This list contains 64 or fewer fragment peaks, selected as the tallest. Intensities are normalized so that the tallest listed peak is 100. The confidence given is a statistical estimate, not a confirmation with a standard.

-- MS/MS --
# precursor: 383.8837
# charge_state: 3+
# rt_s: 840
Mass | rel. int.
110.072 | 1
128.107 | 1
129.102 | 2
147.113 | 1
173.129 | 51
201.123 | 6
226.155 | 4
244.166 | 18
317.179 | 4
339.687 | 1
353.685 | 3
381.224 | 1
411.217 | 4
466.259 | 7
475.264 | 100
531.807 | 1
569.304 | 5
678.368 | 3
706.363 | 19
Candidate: SLPRSVEHPK [99%]
Modified residues: none; Theoretical neutral mass: 1148.6302 Da; Matched intensity: 95%; Bond coverage: 5 of 9; Measured neutral mass: 1148.629 Da
Labelled peaks:
* 475.264 = y8++
* 173.129 = a2
* 706.363 = int PRSVEH
* 244.166 = y2
* 466.259 = y8-H2O++
* 201.123 = b2
* 569.304 = int PRSVE
* 317.179 = y8+++
* 226.155 = y2-H2O
* 129.102 = y1-H2O
* 147.113 = y1
* 531.807 = y9++
* 381.224 = y3
* 110.072 = Imm-H

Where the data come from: Precursor fragmentation: HCD. The sample consists of synthetic peptides.